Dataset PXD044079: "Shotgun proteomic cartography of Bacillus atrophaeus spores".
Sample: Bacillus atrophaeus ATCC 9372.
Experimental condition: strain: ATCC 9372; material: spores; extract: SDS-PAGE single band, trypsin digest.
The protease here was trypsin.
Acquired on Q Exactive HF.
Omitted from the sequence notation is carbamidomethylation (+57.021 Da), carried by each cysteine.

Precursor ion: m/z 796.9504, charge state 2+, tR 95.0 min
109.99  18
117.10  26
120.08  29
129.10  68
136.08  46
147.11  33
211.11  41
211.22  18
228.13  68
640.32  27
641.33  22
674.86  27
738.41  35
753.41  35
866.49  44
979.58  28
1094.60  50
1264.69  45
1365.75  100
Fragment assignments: 129.10: y1-H2O, 136.08: immonium Y, 147.11: y1, 211.11: b2-NH3, 228.13: b2, 640.32: y5, 674.86: y12-NH3(2+), 738.41: y13-H2O(2+), 753.41: y6, 866.49: y7, 979.58: y8, 1094.60: y9, 1264.69: y11, 1365.75: y12
Best hit: VQTGIDILLSDYKK, probability 99%
Modifications: none
Intensity explained: 85%
Bond coverage: 8 of 13
Neutral mass: 1591.886 Da
Order not shown by the fragments: V1-Q2, G4-I5, S10-K13